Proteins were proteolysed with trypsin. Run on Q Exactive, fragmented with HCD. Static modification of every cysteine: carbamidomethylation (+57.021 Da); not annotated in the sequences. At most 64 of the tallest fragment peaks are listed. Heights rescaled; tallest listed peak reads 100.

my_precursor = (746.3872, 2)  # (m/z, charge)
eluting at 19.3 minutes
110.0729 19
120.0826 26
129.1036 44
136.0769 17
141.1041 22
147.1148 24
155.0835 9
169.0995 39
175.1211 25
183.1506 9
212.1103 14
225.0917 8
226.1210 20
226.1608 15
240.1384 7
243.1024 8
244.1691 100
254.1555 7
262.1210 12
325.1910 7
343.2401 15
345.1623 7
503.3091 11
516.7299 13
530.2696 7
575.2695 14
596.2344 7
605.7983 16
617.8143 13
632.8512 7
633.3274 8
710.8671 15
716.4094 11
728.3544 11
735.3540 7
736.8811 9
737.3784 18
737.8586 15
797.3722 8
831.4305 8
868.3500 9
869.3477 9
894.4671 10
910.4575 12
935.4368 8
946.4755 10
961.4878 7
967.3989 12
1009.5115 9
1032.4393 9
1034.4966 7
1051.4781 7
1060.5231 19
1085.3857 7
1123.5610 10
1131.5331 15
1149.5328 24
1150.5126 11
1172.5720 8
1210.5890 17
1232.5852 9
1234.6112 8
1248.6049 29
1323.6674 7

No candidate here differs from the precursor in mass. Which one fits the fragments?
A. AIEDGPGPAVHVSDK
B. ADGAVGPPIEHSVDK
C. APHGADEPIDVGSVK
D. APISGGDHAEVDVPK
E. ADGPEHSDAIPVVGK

Option D, APISGGDHAEVDVPK. b and y ions matched: 2 for A, 3 for B, 4 for C, 15 for D and 2 for E.

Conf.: 0.99
Ions assigned: y1 (147.11); y2 (244.17); y3 (343.24); y9 (1009.51); y11 (1123.56); y12 (1210.59); y12++ (605.80); y13 (1323.67); y14++ (710.87); b2 (169.10); b8 (735.35); b10 (935.44); b11 (1034.50); b12 (1149.53); b12++ (575.27); b13 (1248.60); y1-H2O (129.10); b12-H2O (1131.53); a2 (141.10); precursor-H2O++ (737.38); H immonium (110.07)